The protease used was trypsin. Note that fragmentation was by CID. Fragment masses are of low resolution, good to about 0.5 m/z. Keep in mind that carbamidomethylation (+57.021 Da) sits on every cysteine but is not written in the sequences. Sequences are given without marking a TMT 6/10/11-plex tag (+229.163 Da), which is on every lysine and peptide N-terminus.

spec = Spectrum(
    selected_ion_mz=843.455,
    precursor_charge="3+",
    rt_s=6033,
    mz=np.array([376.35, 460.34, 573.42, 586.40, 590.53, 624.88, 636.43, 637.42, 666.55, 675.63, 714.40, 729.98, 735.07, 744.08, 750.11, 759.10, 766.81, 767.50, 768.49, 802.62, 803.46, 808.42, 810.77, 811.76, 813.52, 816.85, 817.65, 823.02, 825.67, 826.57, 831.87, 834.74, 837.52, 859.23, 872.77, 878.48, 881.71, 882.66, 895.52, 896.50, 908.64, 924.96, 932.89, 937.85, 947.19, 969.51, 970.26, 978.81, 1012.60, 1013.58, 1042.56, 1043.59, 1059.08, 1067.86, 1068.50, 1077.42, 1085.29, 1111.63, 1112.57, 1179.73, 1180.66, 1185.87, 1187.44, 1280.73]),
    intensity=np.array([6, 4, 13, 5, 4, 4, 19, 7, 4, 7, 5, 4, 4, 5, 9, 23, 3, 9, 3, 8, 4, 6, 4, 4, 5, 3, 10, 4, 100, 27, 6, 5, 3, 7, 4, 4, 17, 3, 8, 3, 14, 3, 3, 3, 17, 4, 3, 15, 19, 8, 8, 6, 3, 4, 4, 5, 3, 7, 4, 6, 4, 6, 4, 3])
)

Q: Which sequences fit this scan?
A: MVIPGGIDVHTHFQMPYK 99%

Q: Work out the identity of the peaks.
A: 376.35: y_1 +K, 636.43: y_3 +PY, 767.50: y_4 +M, 895.52: y_5 +Q, 1042.56: y_6 +F, 1179.73: y_7 +H, 1280.73: y_8 +T, 759.10: y_10(2+) +VH, 978.81: y_15(2+), 460.34: b_2 +MV, 573.42: b_3 +I, 1012.60: b_8, 1111.63: b_9 +V, 624.88: b_10(2+) +H, 744.08: b_12(2+) +TH, 817.65: b_13(2+) +F, 881.71: b_14(2+) +Q, 947.19: b_15(2+) +M, 878.48: y_5-17, 750.11: y_10-18(2+), 637.42: y_3 isotope, 768.49: y_4 isotope, 896.50: y_5 isotope, 1013.58: b_8 isotope, 1043.59: y_6 isotope, 1112.57: b_9 isotope, 1180.66: y_7 isotope

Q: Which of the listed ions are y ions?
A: y1, y3, y4, y5, y6, y7, y8, y10 and y15.

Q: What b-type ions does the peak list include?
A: b2, b3, b8, b9, b10, b12, b13, b14 and b15.

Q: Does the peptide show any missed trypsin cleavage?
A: No.